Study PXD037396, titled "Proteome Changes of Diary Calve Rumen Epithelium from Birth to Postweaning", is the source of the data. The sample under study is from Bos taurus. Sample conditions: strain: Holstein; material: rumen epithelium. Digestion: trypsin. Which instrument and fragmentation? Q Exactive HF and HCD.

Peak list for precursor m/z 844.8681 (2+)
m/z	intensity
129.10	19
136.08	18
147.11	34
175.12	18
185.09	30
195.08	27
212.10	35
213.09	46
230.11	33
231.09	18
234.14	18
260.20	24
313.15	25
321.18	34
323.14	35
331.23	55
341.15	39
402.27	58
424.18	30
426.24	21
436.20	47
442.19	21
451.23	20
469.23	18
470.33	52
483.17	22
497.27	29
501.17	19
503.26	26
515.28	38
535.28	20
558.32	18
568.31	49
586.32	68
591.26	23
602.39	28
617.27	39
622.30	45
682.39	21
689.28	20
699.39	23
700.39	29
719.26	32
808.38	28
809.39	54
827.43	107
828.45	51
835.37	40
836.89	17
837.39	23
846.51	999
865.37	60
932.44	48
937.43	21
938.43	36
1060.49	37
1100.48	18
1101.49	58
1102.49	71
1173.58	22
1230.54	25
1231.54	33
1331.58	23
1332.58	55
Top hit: ETQTEYEWSVDSSK (high, 90%)
Calculated monoisotopic mass: 1687.7213 Da | Mass error: +0.2 ppm | Backbone bonds with an ion: 10 of 13 | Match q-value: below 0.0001 | Taxon: Bos taurus | Precursor neutral mass: 1687.722 Da | Order taken from the database: E1-T2, Q3-E5
Marked peaks:
129.10 y1-H2O
136.08 Imm-Y
147.11 y1
213.09 b2-H2O
231.09 b2
234.14 y2
321.18 y3
341.15 b3-H2O
436.20 y4
442.19 b4-H2O
535.28 y5
622.30 y6
808.38 y7
937.43 y8
1100.48 y9